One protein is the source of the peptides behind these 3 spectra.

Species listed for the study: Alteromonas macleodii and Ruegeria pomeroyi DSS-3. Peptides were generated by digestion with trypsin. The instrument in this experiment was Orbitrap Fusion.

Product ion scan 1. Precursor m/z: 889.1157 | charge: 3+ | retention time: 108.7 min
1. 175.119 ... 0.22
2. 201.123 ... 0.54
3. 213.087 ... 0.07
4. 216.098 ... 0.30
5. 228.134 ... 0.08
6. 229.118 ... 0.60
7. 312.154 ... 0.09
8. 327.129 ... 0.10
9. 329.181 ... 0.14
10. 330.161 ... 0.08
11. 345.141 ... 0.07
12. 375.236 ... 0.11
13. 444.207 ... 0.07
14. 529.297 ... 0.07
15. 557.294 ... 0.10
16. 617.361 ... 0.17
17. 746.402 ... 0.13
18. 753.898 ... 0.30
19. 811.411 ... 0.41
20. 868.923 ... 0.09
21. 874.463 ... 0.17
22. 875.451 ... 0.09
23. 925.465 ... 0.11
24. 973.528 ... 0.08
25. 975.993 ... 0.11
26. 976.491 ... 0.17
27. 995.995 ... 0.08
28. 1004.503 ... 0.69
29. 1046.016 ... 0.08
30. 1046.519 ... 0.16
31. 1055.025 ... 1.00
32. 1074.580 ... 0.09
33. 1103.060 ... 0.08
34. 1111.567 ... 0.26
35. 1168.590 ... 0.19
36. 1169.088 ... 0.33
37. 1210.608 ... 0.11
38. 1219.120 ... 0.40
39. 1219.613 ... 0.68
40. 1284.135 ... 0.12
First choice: VETNLTGTLDDREFTVQELETVR
Confidence in the match: confident
Close rivals: -
Matched peaks:
ion	m/z
y1	175.119
a2	201.123
internal TN	216.098
internal NL	228.134
b2	229.118
b3-H2O	312.154
internal ETN-H2O	327.129
internal TNL	329.181
b3	330.161
internal ETN	345.141
y3	375.236
b4	444.207
a5	529.297
b5	557.294
y5	617.361
y6	746.402
y12++	753.898
y13++	811.411
y14++	868.923
y7	874.463
y15++	925.465
y8	973.528
y16++	975.993
y16++ iso1	976.491
y17-NH3++	995.995
y17++	1004.503
y18-H2O++	1046.016
y18-NH3++	1046.519
y18++	1055.025
y9	1074.580
y19-NH3++	1103.060
y19++	1111.567
y20++	1168.590
y20++ iso1	1169.088
y21-NH3++	1210.608
y21++	1219.120
y21++ iso1	1219.613

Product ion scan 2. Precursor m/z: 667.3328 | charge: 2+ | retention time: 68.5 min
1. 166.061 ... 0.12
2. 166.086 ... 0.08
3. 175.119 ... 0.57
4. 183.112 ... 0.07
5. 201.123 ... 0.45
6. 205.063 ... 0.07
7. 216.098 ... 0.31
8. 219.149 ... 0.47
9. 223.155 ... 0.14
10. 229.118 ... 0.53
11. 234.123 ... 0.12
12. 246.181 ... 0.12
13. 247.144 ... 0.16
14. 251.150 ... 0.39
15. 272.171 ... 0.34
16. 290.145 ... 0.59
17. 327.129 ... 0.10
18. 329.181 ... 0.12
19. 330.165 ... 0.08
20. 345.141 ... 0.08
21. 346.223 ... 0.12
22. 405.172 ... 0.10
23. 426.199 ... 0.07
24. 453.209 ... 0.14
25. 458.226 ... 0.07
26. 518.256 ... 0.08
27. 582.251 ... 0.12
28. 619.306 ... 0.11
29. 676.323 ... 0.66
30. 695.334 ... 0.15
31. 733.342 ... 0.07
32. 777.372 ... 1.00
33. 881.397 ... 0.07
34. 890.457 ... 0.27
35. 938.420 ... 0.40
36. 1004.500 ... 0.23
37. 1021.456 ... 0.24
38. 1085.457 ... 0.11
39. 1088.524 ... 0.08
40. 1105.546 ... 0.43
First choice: VETNLTGTLDDR
Confidence in the match: confident
Close rivals: -
Matched peaks:
ion	m/z
y1	175.119
a2	201.123
internal TN	216.098
b2	229.118
y2	290.145
internal ETN-H2O	327.129
internal TNL	329.181
b3	330.165
internal ETN	345.141
y3	405.172
b4-H2O	426.199
internal ETNL	458.226
y4	518.256
y5	619.306
y6	676.323
y7	777.372
y8	890.457
y9	1004.500
y10-NH3	1088.524
y10	1105.546
Apparently also in the isolation window: FVM[+15.9949]GGELEYDR, 2+, precursor 666.30. Ions: b2 247.144, y3 453.209, y4 582.251, y5 695.334, y7 881.397, y8 938.420, y9 1085.457

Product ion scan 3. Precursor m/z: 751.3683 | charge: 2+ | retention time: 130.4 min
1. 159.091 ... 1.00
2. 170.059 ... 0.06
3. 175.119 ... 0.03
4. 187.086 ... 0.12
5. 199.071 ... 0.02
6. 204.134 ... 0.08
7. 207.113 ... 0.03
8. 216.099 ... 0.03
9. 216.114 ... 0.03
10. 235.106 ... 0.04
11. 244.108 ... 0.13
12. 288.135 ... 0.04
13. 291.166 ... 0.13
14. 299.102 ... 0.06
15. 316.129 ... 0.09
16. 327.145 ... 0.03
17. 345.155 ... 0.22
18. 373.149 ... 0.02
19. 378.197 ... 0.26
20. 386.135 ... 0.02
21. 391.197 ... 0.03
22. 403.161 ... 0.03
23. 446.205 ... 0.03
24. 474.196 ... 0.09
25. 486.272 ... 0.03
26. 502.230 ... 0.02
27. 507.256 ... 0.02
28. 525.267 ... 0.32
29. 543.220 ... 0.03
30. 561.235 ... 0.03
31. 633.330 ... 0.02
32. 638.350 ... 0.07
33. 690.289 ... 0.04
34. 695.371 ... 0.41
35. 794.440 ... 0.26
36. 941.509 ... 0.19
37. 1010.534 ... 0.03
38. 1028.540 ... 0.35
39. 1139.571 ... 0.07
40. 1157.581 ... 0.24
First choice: TGWESFVGIFSSGK
Confidence in the match: confident
Close rivals: -
Matched peaks:
ion	m/z
immonium W	159.091
y2	204.134
internal SF-CO	207.113
internal GW-CO	216.114
internal SF	235.106
internal GW	244.108
internal WE-CO	288.135
y3	291.166
internal WE	316.129
b3-H2O	327.145
b3	345.155
internal GWE	373.149
y4	378.197
internal SFVG	391.197
internal WES	403.161
a4	446.205
b4	474.196
y5-H2O	507.256
y5	525.267
b5-H2O	543.220
b5	561.235
y6	638.350
b6-H2O	690.289
y7	695.371
y8	794.440
y9	941.509
y10-H2O	1010.534
y10	1028.540
y11-H2O	1139.571
y11	1157.581

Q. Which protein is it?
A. Uncharacterized protein (SPO3325, Q5LN87, Ruegeria pomeroyi).

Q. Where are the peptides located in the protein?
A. TGWESFVGIFSSGK (91-104), VETNLTGTLDDR (150-161), VETNLTGTLDDREFTVQELETVR (150-172).

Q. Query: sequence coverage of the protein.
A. 37/359 residues (10%).